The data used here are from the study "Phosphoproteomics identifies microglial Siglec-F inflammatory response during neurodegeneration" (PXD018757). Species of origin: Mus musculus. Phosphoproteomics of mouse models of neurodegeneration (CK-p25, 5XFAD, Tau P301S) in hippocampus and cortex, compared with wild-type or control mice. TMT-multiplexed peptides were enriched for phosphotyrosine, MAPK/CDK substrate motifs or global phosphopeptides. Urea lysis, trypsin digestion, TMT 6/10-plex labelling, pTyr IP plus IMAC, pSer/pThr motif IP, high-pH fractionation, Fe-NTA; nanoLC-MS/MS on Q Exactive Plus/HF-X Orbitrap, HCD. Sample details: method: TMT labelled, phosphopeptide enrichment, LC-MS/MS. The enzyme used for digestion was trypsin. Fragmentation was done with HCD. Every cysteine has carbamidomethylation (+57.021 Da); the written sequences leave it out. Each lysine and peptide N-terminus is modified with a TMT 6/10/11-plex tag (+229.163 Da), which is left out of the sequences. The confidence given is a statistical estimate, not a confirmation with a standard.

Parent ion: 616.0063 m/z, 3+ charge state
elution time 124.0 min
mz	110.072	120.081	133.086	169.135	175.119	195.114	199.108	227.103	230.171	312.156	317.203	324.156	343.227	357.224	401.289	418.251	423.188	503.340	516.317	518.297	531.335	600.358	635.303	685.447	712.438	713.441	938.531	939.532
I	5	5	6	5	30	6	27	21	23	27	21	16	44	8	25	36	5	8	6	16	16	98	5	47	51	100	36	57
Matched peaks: {"175.119": "y_1+", "401.289": "y_3+", "516.317": "y_4+", "712.438": "y_6+", "938.531": "y_8+", "518.297": "y_9++", "317.203": "b_1+", "418.251": "b_2+", "531.335": "b_3+", "600.358": "b_4-H3PO4+", "713.441": "b_5-H3PO4+", "503.340": "a_3+", "195.114": "int PP", "199.108": "int PE-CO", "227.103": "int PE", "312.156": "int PVD", "324.156": "int PPE", "635.303": "int PPEPVD", "230.171": "cleaved tag"}
Peptide: STLS[Phospho]LPPEPVDIIR, confident
Modifications: phosphorylation on S4 | Theoretical neutral mass: 1844.9852 Da | Error: +6.4 ppm | Matched intensity: 76% | Cleavages seen: 9 of 13 | Source protein: Potassium voltage-gated channel subfamily B member 2 (Kcnb2, A6H8H5) | Taxon: Mus musculus | Observed mass: 1844.997 Da | Order not shown by the fragments: S4-L5, P7-E8, P9-V10